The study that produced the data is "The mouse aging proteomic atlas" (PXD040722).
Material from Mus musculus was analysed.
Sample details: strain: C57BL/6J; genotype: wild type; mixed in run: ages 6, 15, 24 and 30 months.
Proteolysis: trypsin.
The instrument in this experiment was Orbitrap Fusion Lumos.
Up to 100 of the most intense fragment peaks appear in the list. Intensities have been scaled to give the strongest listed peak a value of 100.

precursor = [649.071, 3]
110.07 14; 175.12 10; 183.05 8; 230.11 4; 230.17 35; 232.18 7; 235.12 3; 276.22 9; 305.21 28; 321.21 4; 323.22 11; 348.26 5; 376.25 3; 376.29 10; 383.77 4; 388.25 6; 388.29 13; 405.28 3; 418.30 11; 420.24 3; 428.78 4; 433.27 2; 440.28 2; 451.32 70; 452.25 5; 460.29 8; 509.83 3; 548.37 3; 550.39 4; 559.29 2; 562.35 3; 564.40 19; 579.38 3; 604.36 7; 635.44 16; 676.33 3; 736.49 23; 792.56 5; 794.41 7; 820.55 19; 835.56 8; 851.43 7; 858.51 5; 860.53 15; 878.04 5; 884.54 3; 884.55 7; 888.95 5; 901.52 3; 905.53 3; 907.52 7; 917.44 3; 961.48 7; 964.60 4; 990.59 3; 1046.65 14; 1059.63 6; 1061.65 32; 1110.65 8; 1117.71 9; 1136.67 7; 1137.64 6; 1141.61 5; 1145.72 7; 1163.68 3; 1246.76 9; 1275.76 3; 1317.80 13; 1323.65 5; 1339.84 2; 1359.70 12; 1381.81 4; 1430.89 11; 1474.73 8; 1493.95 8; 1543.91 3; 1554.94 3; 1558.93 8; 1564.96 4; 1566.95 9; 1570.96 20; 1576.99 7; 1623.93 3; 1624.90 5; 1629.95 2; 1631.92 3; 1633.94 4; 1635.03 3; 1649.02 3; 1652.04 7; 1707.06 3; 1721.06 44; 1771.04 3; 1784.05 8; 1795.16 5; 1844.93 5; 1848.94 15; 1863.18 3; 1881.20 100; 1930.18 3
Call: [+304.2071]-M[+15.9949]K[+304.2071]PEVTALK[+304.2071]
Assignment confidence: firm
Modified residues: a TMTpro tag on the N-terminus, oxidation on M1, a TMTpro tag on K2 and a TMTpro tag on K9
Elemental formula: C69[13C]21H156N14[15N]6O23S
Share of listed intensity explained: 32%
Protein match: Ethanolamine kinase 1 (Etnk1, Q9D4V0)
Residues: 352-360
Stretches of unproven order: none
Annotation:
- 451.32: y1
- 1061.65: y7
- 305.21: cleaved tag
- 736.49: y4
- 820.55: b2-CH4SO
- 564.40: y2
- 635.44: y3
- 1046.65: b4-CH4SO
- 1317.80: b7-CH4SO
- 1430.89: b8-CH4SO
- 1246.76: b6-CH4SO
- 835.56: y5
- 1110.65: b4
- 1493.95: y8
- 1145.72: b5-CH4SO
- 884.55: b2
- 452.25: b1
- 964.60: y6